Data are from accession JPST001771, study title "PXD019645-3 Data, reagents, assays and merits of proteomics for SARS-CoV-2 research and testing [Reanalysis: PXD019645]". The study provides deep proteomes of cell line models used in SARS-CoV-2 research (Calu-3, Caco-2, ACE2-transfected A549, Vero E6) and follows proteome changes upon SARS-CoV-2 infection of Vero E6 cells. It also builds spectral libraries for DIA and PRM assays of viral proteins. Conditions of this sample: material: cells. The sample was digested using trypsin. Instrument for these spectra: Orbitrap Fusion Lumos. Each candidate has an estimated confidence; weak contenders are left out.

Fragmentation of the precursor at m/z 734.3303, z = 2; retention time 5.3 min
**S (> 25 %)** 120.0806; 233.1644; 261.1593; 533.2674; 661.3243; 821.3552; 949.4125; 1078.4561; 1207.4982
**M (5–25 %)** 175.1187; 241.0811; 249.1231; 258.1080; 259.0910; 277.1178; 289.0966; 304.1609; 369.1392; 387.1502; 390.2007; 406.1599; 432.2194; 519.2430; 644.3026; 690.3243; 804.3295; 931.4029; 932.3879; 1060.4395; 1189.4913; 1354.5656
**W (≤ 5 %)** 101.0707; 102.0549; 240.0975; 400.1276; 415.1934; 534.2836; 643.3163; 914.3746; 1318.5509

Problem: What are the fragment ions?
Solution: 1207.4982 -> y9 | 233.1644 -> a2 | 821.3552 -> y6 | 1078.4561 -> y8 | 949.4125 -> y7 | 120.0806 -> immonium F | 261.1593 -> b2 | 533.2674 -> y4 | 661.3243 -> y5 | 277.1178 -> int. FE | 1354.5656 -> y10 | 175.1187 -> y1 | 1060.4395 -> y8-18 | 932.3879 -> y7-17 | 432.2194 -> y3 | 249.1231 -> int. FE-28 | 304.1609 -> y2 | 390.2007 -> b3 | 1189.4913 -> y9-18 | 931.4029 -> y7-18 | 369.1392 -> int. EEQ-18 | 406.1599 -> int. FEE | 644.3026 -> y5-17 | 241.0811 -> int. EE-18 | 804.3295 -> y6-17 | 259.0910 -> int. EE | 258.1080 -> int. EQ | 289.0966 -> int. QC[Carbamidomethyl] | 519.2430 -> b4 | 387.1502 -> int. EEQ | 240.0975 -> int. EQ-18 | 101.0707 -> immonium Q | 643.3163 -> y5-18 | 415.1934 -> y3-17 | 102.0549 -> immonium E

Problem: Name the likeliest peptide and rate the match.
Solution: IFEEQC[Carbamidomethyl]QTQER (near certain)

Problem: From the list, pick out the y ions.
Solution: y1, y2, y3, y4, y5, y6, y7, y8, y9 and y10.

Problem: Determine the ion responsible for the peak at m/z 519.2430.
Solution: At m/z 519.2430: b4, corresponding to the first 4 residues (IFEE), charge 1+.

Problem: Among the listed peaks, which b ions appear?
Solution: b2, b3 and b4.